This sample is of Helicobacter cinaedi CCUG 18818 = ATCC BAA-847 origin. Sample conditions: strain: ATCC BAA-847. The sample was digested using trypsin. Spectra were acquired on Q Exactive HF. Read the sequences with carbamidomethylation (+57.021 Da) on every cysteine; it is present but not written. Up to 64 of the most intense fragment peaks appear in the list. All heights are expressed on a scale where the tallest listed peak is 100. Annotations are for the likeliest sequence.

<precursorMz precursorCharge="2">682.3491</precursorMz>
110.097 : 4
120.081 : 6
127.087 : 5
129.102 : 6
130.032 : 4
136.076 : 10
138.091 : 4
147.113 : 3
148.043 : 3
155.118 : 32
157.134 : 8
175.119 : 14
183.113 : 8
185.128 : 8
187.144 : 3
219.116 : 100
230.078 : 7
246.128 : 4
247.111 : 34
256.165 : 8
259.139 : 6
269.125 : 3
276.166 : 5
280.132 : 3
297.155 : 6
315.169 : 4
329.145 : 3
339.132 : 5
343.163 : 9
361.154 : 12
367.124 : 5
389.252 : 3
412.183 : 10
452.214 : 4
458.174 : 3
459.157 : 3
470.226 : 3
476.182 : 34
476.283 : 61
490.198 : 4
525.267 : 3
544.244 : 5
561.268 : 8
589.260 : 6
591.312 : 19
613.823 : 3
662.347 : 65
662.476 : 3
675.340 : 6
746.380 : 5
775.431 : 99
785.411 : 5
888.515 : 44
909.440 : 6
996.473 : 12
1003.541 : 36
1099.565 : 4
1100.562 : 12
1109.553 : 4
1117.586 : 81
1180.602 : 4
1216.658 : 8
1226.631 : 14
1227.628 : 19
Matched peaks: internal IA-28 at 157.134, y1 at 175.119, b2-64 at 183.113, internal IA at 185.128, a2 at 219.116, internal ND at 230.078, b2 at 247.111, y2-17 at 259.139, y2 at 276.166, b3-64 at 297.155, internal VND at 329.145, internal NDI at 343.163, b3 at 361.154, y3 at 389.252, b4-64 at 412.183, b4-18 at 458.174, b4-17 at 459.157, b4 at 476.182, y4 at 476.283, b5-64 at 525.267, a5 at 561.268, b5 at 589.260, y5 at 591.312, y6 at 662.347, y7 at 775.431, y8 at 888.515, y9 at 1003.541, y10-18 at 1099.565, y10-17 at 1100.562, y10 at 1117.586, y11 at 1216.658
Possible identities:
1. M(+15.99)VNDIIADSLTR, probability 0.99
Modified residues: oxidation on M1 | Calculated monoisotopic mass: 1362.6813 Da | Error: +1.7 ppm | Bonds covered: 11 of 11 | From protein: Small ribosomal subunit protein uS8 (rpsH, A0AAI8MI02) | Organism: Helicobacter cinaedi | Observed mass: 1362.684 Da